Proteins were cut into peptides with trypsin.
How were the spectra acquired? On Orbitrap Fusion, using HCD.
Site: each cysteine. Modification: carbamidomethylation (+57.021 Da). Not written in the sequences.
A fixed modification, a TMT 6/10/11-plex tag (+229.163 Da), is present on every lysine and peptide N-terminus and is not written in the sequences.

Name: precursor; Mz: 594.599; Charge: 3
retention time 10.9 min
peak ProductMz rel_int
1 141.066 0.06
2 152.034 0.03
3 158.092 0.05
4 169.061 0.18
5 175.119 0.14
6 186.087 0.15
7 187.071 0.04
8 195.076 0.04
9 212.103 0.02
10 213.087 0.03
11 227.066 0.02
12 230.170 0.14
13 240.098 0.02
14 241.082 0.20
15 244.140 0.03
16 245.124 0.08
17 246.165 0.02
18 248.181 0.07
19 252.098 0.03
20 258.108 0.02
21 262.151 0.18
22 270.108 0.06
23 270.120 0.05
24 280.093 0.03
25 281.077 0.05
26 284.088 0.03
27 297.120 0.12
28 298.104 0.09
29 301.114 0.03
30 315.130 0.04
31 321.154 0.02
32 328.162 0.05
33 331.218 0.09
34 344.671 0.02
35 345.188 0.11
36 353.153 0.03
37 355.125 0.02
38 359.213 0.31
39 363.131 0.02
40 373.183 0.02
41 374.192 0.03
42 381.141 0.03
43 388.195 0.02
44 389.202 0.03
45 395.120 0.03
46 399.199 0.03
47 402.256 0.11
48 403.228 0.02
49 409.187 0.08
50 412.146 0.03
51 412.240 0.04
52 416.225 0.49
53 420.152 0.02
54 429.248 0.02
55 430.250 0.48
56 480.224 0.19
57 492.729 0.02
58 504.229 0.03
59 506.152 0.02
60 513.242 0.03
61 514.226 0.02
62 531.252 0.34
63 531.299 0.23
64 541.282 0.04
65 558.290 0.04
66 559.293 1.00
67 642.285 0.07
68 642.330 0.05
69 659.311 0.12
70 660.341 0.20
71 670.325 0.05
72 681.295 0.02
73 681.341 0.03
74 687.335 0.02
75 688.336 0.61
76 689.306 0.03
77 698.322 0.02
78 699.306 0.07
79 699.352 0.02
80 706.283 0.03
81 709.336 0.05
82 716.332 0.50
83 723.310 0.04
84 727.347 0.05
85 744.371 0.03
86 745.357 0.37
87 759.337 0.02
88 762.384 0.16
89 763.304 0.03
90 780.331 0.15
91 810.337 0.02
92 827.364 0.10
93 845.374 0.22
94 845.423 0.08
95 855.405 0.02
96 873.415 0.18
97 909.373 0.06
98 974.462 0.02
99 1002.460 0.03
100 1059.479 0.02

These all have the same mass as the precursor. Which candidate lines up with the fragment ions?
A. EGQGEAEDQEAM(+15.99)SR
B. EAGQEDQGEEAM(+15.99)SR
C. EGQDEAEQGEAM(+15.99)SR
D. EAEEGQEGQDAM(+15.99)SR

(D)

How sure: 99%
Ions assigned:
ion	m/z
y1-NH3	158.092
int(EG-H2O)	169.061
y1	175.119
int(GQ)	186.087
int(EG)	187.071
cleaved tag	230.170
int(QE-H2O)	240.098
y2-H2O	244.140
y2-NH3	245.124
int(QE)	258.108
y2	262.151
int(EGQ-H2O)	297.120
int(GQD)	301.114
int(EGQ)	315.130
a1	331.218
y3-CH4SO	345.188
y6-H2O 2+	353.153
b1	359.213
a2	402.256
y3	409.187
b2-H2O	412.240
y4-CH4SO	416.225
b2	430.250
y4	480.224
y5-CH4SO	531.252
a3	531.299
b3-H2O	541.282
b3	559.293
y6-CH4SO	659.311
a4	660.341
b4-H2O	670.325
b4	688.336
y6-NH3	706.283
y7-CH4SO	716.332
y6	723.310
b5-H2O	727.347
b5	745.357
y7-NH3	763.304
y7	780.331
y8-CH4SO	845.374
a6	845.423
b6-H2O	855.405
b6	873.415
y8	909.373
a7	974.462
b7	1002.460
b8	1059.479